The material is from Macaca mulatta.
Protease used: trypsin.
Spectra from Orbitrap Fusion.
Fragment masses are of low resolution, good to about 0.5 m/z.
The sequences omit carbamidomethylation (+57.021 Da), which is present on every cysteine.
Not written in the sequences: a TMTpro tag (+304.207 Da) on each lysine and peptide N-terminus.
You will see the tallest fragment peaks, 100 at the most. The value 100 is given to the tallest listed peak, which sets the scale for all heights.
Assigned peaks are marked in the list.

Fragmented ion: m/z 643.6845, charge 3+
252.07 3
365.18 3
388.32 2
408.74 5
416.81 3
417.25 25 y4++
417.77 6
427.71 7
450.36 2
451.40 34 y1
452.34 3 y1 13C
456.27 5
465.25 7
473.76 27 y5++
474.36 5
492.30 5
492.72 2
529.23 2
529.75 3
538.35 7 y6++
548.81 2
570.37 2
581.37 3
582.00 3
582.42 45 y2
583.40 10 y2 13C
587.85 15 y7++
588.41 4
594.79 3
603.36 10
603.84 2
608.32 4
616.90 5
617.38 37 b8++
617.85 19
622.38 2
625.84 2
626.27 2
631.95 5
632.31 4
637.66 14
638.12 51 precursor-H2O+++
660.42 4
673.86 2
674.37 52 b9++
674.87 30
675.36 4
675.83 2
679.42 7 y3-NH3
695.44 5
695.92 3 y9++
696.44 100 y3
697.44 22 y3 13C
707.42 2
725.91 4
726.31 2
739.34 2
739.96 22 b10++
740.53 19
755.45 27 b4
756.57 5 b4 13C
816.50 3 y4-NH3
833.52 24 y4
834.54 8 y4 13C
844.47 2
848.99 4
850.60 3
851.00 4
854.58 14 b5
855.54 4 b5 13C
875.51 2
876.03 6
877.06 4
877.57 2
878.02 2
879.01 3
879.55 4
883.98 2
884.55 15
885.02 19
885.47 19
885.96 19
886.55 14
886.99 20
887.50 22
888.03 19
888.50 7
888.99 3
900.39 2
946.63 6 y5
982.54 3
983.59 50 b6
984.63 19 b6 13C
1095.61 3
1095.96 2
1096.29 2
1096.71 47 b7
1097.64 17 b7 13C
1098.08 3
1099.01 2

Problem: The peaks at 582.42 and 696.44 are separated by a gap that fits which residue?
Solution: Spacing 114.02 -> asparagine (N), residue mass 114.04.

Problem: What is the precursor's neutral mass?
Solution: From (m/z − 1.00728) × 3 we get 1928.032 Da.

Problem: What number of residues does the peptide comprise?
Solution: 11 residues long.

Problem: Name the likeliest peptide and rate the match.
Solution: SFSEVELHNMK [0.99]

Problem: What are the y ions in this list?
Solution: y1, y2, y3, y4, y5, y6, y7 and y9.

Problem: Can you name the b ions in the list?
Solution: b4, b5, b6, b7, b8, b9 and b10.